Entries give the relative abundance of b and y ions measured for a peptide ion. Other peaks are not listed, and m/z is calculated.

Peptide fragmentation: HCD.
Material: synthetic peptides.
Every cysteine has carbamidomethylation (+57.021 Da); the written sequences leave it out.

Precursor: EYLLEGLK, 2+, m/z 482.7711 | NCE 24
* 559.345:100 [y5]
* 446.261:94 [y4]
* 672.429:56 [y6]
* 317.218:51 [y3]
* 336.718:32 [y6^2+]
* 293.113:15 [b2]
* 147.113:12 [y1]
* 418.250:5 [y7^2+]
* 406.197:4 [b3]
* 260.197:3 [y2]
* 835.492:3 [y7]
* 280.176:2 [y5^2+]
* 818.429:1 [b7]
* 519.281:1 [b4]

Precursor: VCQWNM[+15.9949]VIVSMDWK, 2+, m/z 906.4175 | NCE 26
* 666.292:100 [y5]
* 765.360:80 [y6]
* 878.444:47 [y7]
* 1238.591:44 [y10]
* 260.106:42 [b2]
* 388.165:35 [b3]
* 856.883:18 [y13^2+]
* 1424.670:18 [y11]
* 333.192:16 [y2]
* 835.323:16 [b6]
* 977.512:15 [y8]
* 448.219:13 [y3]
* 1124.548:13 [y9]
* 579.260:13 [y4]
* 147.113:11 [y1]

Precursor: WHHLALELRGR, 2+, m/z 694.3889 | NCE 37
* 324.146:100 [b2]
* 532.820:60 [y9^2+]
* 1064.632:33 [y9]
* 601.349:33 [y10^2+]
* 461.204:32 [b3]
* 927.573:29 [y8]
* 814.489:26 [y7]
* 175.119:18 [y1]
* 232.140:14 [y2]
* 501.326:14 [y4]
* 743.452:9 [y6]
* 645.326:6 [b5]
* 630.368:5 [y5]
* 574.288:5 [b4]
* 464.290:3 [y8^2+]
* 887.452:3 [b7]

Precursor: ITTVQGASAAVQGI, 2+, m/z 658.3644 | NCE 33
* 189.123:100 [y2]
* 317.182:98 [y3]
* 132.102:87 [y1]
* 900.479:75 [b10]
* 215.139:37 [b2]
* 829.441:37 [b9]
* 758.404:32 [b8]
* 543.314:22 [b5]
* 773.415:17 [y9]
* 316.187:17 [b3]
* 416.250:16 [y4]
* 671.372:16 [b7]

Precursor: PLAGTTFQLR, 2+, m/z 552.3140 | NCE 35
* 893.484:100 [y8]
* 211.144:62 [b2]
* 822.447:37 [y7]
* 1006.568:36 [y9]
* 175.119:33 [y1]
* 282.181:15 [b3]
* 664.378:10 [y5]
* 765.425:10 [y6]
* 288.203:6 [y2]
* 339.203:5 [b4]
* 416.262:4 [y3]
* 563.330:3 [y4]
* 440.250:3 [b5]
* 541.298:3 [b6]

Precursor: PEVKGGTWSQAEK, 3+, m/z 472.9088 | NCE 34
* 562.283:100 [y5]
* 227.103:58 [b2]
* 147.113:52 [y1]
* 326.171:43 [b3]
* 546.278:42 [y10^2+]
* 347.193:40 [y3]
* 963.453:30 [y9]
* 748.362:25 [y6]
* 276.155:21 [y2]
* 660.333:19 [y12^2+]
* 595.812:19 [y11^2+]
* 475.251:17 [y4]
* 428.222:11 [b8^2+]
* 669.357:10 [b7]
* 471.738:8 [b9^2+]
* 535.767:8 [b10^2+]
* 454.266:7 [b4]
* 1091.548:6 [y10]
* 906.432:5 [y8]
* 568.309:5 [b6]
* 571.285:5 [b11^2+]
* 374.685:5 [y6^2+]
* 942.468:4 [b9]
* 855.436:4 [b8]
* 849.410:4 [y7]
* 284.658:4 [b6^2+]
* 511.287:3 [b5]
* 335.182:3 [b7^2+]
* 281.645:3 [y5^2+]
* 635.807:2 [b12^2+]
* 256.147:2 [b5^2+]
* 482.230:1 [y9^2+]
* 453.719:1 [y8^2+]

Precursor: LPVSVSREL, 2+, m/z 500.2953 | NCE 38
* 690.378:100 [y6]
* 789.446:50 [y7]
* 886.499:16 [y8]
* 211.144:12 [b2]
* 603.346:11 [y5]
* 504.278:10 [y4]
* 443.753:5 [y8^2+]
* 434.748:2 [b8^2+]
* 417.246:2 [y3]
* 310.213:1 [b3]
* 868.489:1 [b8]
* 397.245:1 [b4]
* 261.145:1 [y2]
* 132.102:1 [y1]

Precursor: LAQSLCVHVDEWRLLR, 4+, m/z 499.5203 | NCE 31
* 612.336:100 [y9^2+]
* 185.128:89 [b2]
* 741.885:88 [y11^2+]
* 841.943:72 [y13^2+]
* 661.870:71 [y10^2+]
* 372.237:57 [y5^2+]
* 543.806:48 [y8^2+]
* 798.427:39 [y12^2+]
* 175.119:37 [y1]
* 494.926:36 [y11^3+]
* 436.759:34 [y6^2+]
* 561.631:23 [y13^3+]
* 494.272:20 [y7^2+]
* 408.560:15 [y9^3+]
* 532.621:15 [y12^3+]
* 288.203:12 [y2]
* 872.510:10 [y6]
* 604.318:10 [y14^3+]
* 313.187:6 [b3]
* 400.219:5 [b4]
* 401.287:4 [y3]
* 441.582:4 [y10^3+]

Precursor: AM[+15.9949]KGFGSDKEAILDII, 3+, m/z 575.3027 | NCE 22
* 740.361:100 [b14^2+]
* 796.903:42 [b15^2+]
* 132.102:24 [y1]
* 626.306:9 [b12^2+]
* 682.848:9 [b13^2+]
* 245.186:7 [y2]
* 569.763:2 [b11^2+]
* 551.265:1 [b5]
* 219.080:1 [b2]
* 360.213:1 [y3]
* 473.297:1 [y4]
* 810.345:1 [b8]
* 347.175:1 [b3]
* 608.286:1 [b6]
* 695.318:1 [b7]
* 534.245:1 [b10^2+]
* 404.196:1 [b4]
* 753.414:1 [y14^2+]
* 1251.604:1 [b12]
* 469.724:1 [b9^2+]
* 1067.483:1 [b10]
* 405.676:1 [b8^2+]
* 1138.520:1 [b11]
* 586.381:1 [y5]